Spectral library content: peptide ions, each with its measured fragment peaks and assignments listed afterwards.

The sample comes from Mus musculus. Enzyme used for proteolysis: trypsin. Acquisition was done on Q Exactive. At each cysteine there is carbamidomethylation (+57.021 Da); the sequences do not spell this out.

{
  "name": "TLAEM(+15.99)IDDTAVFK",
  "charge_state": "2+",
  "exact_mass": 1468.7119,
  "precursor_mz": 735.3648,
  "productMz": [173.091,175.119,187.144,195.075,201.087,213.088,215.139,277.085,286.176,294.181,311.746,344.143,348.125,385.135,393.248,403.150,413.127,514.261,539.571,565.333,581.588,680.358,795.385,908.469,991.509,1027.505,1055.502,1056.525,1120.548,1192.577,1255.576],
  "relInt": [6.0,6.2,100.0,3.6,16.4,4.7,53.4,5.4,8.8,24.1,4.2,4.8,7.9,5.0,6.5,4.9,8.5,17.2,6.7,7.0,6.7,14.4,36.2,24.1,18.4,6.2,17.4,6.0,6.2,6.9,19.3],
  "label": ["int TA","","a_2","","int AE","","b_2","int EM(+15.99)","b_3","y_2","","int IDD","","","y_3","","","","","y_5","","y_6","y_7","y_8","y_9-CH4SO","","y_9","","y_10-CH4SO","","y_11"]
}
Probability correct: 0.99

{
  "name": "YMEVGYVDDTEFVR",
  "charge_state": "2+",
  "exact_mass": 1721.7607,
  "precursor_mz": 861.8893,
  "productMz": [175.119,183.114,201.123,219.113,261.090,267.116,295.111,320.160,413.142,419.436,421.259,424.155,539.635,581.588,651.345,766.375,881.398,980.474,1143.530,1184.567,1200.557,1299.640,1301.624,1428.663,1429.676],
  "relInt": [22.3,2.9,14.5,48.5,13.9,74.1,42.2,3.7,6.7,4.7,5.9,37.2,5.0,12.2,32.8,24.8,36.3,40.6,24.7,7.1,100.0,29.7,5.4,15.9,16.1],
  "label": ["y_1","","","","int ME","a_2","b_2","int VGY","","","y_3","b_3","","","y_5","y_6","y_7","y_8","y_9","","y_10","y_11","","y_12","y_12 13C"]
}
Probability correct: 0.99

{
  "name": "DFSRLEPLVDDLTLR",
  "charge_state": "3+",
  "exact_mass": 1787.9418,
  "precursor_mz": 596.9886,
  "productMz": [158.092,159.092,171.113,175.087,175.119,183.150,187.144,199.108,199.181,201.123,211.145,215.139,227.102,235.108,243.650,251.151,260.197,263.104,271.177,284.198,288.204,306.161,330.131,340.188,371.231,389.251,423.212,458.274,486.283,502.335,506.236,521.305,542.586,565.311,583.323,600.339,613.371,617.363,619.320,622.310,622.644,633.334,660.344,668.261,705.029,714.368,720.366,721.380,732.390,748.363,760.434,763.926,831.458,843.474,845.414,850.423,861.482,929.444,930.507,944.547,945.538,958.500,1041.595,1287.620],
  "relInt": [4.6,4.2,5.8,9.1,20.8,15.5,5.0,4.6,6.5,7.6,9.7,8.5,11.6,29.3,3.9,5.4,8.4,7.8,4.6,8.8,6.9,4.9,5.2,4.9,3.9,16.2,11.0,4.1,13.1,37.5,12.1,4.2,10.4,5.5,15.3,5.9,9.5,43.5,8.1,9.4,12.9,5.0,5.3,6.7,4.4,4.9,16.3,6.4,100.0,74.9,4.9,8.0,54.9,3.9,10.9,4.4,20.5,4.1,35.2,9.6,4.2,55.9,7.6,4.2],
  "label": ["y_1-NH3","","","","y_1","int PL-CO","int LT-CO","int EP-CO","","","int PL","int LT","int EP","a_2","","","","b_2","y_2-NH3","","y_2","","int VDD","int LEP","","y_3","b_7^2+","","","y_4","b_4","y_9^2+","","","","y_5-NH3","","y_5","b_5","","","","","","","","a_6","","y_6","b_6","","y_13^2+","y_7","","b_7","","","","a_8","y_8","","b_8","y_9","b_11"]
}
Probability correct: 0.99

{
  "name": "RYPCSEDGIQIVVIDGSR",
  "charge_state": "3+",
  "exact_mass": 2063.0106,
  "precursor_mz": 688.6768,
  "productMz": [159.092,169.134,171.149,175.119,178.053,183.149,185.165,197.128,201.123,226.119,228.134,232.140,233.132,242.150,261.125,319.173,320.172,392.172,417.173,434.199,483.192,484.780,539.738,540.247,545.336,547.283,577.252,582.928,603.768,643.028,645.342,646.354,649.751,658.357,693.272,745.419,749.817,773.458,774.449,785.345,788.436,793.326,858.507,873.993,893.497,901.543,901.997,905.444,908.355,931.465,963.533,965.378,969.536,986.562,1038.615,1050.476,1075.995,1078.457,1148.560,1152.649,1178.544,1206.535,1315.708,1320.597],
  "relInt": [36.9,29.8,15.7,28.7,30.9,5.3,6.1,5.1,5.1,11.6,15.6,7.3,37.9,6.6,5.5,68.3,25.9,5.3,5.8,26.4,5.4,12.4,18.8,15.0,6.0,56.8,13.5,10.0,14.3,12.1,6.5,84.4,12.4,13.0,14.3,100.0,13.0,39.7,12.0,6.5,13.4,14.2,46.2,11.3,5.8,18.4,39.4,6.2,27.0,6.4,5.6,94.5,13.9,28.2,5.3,31.8,5.5,41.6,5.2,11.4,10.7,50.2,13.7,5.6],
  "label": ["","","","y_1","","","","","","","","","","int IQ","int YP","y_3","b_2","","y_4-NH3","y_4","b_8^2+","y_9-H2O^2+","b_9^2+","","","y_5","b_4","","b_10^2+","","","y_6","","","","y_7","","","","","","b_6","y_8","","","","","","b_7","","","b_8","y_9-NH3","y_9","","","","b_9","","","","","",""]
}
Probability correct: 0.99

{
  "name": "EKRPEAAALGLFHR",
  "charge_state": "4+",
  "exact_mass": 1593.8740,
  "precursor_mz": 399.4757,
  "productMz": [156.592,157.133,158.093,173.128,175.119,185.127,199.073,219.148,227.103,230.126,233.164,235.119,240.133,246.181,251.149,258.145,285.133,288.203,295.151,299.161,299.593,312.177,333.191,347.187,366.176,366.535,368.708,371.722,374.177,374.433,377.822,379.198,382.705,394.527,395.224,404.227,413.527,418.223,442.219,459.245,486.267,489.277,503.280,510.264,517.296,540.149,548.354,550.276,572.332,583.016,596.312,622.327,629.350,633.334,693.369,742.434,764.405,807.450,835.443,853.446,892.464,910.477,1005.544,1023.559],
  "relInt": [5.8,7.0,10.9,12.5,69.2,4.8,13.7,4.8,4.5,4.5,6.4,4.8,4.9,7.3,4.2,4.8,13.6,6.7,5.9,4.6,4.5,51.9,11.1,13.4,7.4,5.0,16.7,4.6,13.4,4.3,4.1,6.7,17.8,20.4,12.7,16.3,6.8,19.7,4.3,100.0,4.4,5.3,5.2,5.5,4.5,5.7,6.5,6.7,7.3,5.1,5.1,6.9,54.1,4.9,6.5,5.8,7.2,4.7,13.5,5.5,7.5,6.4,6.1,12.4],
  "label": ["y_2^2+","int AL-CO","y_1-NH3","","y_1","int AL","","","int PE","y_3^2+","","","b_2-H2O","","","b_2","int FH","","y_2-NH3","","","y_2","","b_6-H2O^2+","","","","y_6^2+","","","","","b_7-H2O^2+","","","","","b_8-H2O^2+","y_3-NH3","y_3","","","b_10-H2O^2+","","","","","","y_4","","","b_5-H2O","y_5","","b_6-H2O","y_6","b_7-H2O","","b_8-H2O","b_8","","","b_10-H2O","b_10"]
}
Probability correct: 0.99

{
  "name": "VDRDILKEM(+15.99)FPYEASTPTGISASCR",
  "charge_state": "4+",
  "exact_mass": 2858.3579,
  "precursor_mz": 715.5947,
  "productMz": [159.091,171.113,173.129,175.119,178.053,183.113,187.144,199.108,199.181,200.140,201.123,215.138,227.175,229.118,233.129,238.119,258.145,261.123,278.150,298.140,316.150,341.220,390.168,422.184,428.259,461.203,474.733,486.235,493.214,501.219,580.251,599.318,601.837,602.336,603.346,632.320,649.330,670.318,679.821,693.342,694.825,712.400,721.323,750.355,762.388,826.908,827.414,844.481,851.410,852.399,859.461,861.379,862.414,896.924,897.427,915.518,930.444,948.456,956.455,985.502,1002.564,1125.535,1202.661,1203.676],
  "relInt": [11.7,21.2,15.0,20.4,18.1,6.3,11.7,13.2,15.4,6.5,19.5,15.1,16.2,17.3,19.9,6.7,11.7,7.5,15.3,19.0,22.2,15.0,14.3,20.0,7.0,6.2,35.1,6.1,24.4,12.7,100.0,17.3,11.9,16.2,19.5,22.2,13.0,11.5,6.9,26.5,11.4,32.8,7.1,58.5,18.3,13.3,19.7,15.5,42.2,16.6,16.8,21.3,7.2,15.6,20.9,19.8,16.6,73.6,6.7,11.9,57.8,13.1,19.6,21.9],
  "label": ["","int GI","int IS-CO","y_1","","int IS-H2O","","int TP","int IL-CO","","int IS","","int IL","int DI","int PY-CO","","int KE","int PY","","","","","int PYE","y_3","","int PYEA","y_9^2+","b_4","y_4","","y_5","b_5","","","","b_10^2+","","b_17^3+","","y_6","","b_6","","y_7","b_12^2+","b_13^2+","b_13^2+ 13C","","y_8","","","","b_14^2+","b_15-H2O^2+","b_15-NH3^2+","","y_9-H2O","y_9","b_16^2+","","","","",""]
}
Probability correct: 0.99